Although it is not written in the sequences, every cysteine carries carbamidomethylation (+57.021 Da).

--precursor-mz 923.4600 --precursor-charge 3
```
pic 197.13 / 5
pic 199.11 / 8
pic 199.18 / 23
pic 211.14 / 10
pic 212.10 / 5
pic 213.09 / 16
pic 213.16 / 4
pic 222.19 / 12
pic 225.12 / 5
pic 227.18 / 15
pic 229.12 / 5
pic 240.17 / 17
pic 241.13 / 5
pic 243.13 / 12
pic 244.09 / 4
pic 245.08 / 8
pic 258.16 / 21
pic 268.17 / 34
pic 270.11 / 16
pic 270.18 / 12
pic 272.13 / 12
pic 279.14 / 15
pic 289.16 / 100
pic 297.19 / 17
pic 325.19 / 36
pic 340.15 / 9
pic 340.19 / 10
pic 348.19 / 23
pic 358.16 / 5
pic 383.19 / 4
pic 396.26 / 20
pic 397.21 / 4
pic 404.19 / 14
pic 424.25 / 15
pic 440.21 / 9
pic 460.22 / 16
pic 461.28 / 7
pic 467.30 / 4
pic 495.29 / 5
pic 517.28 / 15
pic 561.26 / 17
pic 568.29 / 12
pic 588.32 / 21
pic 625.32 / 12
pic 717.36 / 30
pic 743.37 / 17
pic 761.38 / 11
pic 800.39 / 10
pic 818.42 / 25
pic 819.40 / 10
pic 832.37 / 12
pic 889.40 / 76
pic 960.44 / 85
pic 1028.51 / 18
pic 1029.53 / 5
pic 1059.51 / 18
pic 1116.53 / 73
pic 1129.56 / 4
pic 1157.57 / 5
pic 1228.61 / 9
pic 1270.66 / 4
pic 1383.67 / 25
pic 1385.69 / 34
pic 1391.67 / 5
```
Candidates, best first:
1. TPSFQSLGPLELDPGLGVAGDEALDNR [0.99]
Modified residues: none
Elemental formula: C120H190N32O43
Monoisotopic mass: 2767.3665 Da
Error: -3.0 ppm
Intensity explained: 76%
Bonds covered: 17 of 26
Precursor neutral mass: 2767.358 Da
Stretches of unproven order: T1-P2, S3-Q5, S6-L7, P9-E11, P14-L16, N26-R27
Peaks accounted for: 199.11 is b2; 211.14 is PL internal; 213.09 is DP internal; 225.12 is LE-H2O internal; 229.12 is LD internal; 243.13 is LE internal; 244.09 is AGD internal; 245.08 is DE internal; 268.17 is LGP internal; 270.11 is DPG internal; 270.18 is LGV internal; 272.13 is y2-NH3; 289.16 is y2; 325.19 is PGLG internal; 340.15 is ELD-H2O internal; 340.19 is PLE internal; 358.16 is ELD internal; 383.19 is LDPG internal; 397.21 is GPLE internal; 404.19 is y3; 424.25 is PGLGV internal; 460.22 is PSFQ internal; 495.29 is PGLGVA internal; 517.28 is y4; 561.26 is b5; 568.29 is PLELD internal; 588.32 is y5; 717.36 is y6; 743.37 is b7-H2O; 761.38 is b7; 800.39 is b8-H2O; 818.42 is b8; 832.37 is y7; 889.40 is y8; 960.44 is y9; 1059.51 is y10; 1116.53 is y11; 1157.57 is b11; 1270.66 is b12; 1383.67 is y14; 1385.69 is b13

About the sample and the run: The sample comes from Sordaria macrospora. The protein sample was treated with trypsin for digestion. Instrument: Q Exactive HF. Peaks come from MaxQuant's processed lists, in which most multiply charged fragments are given as 1+.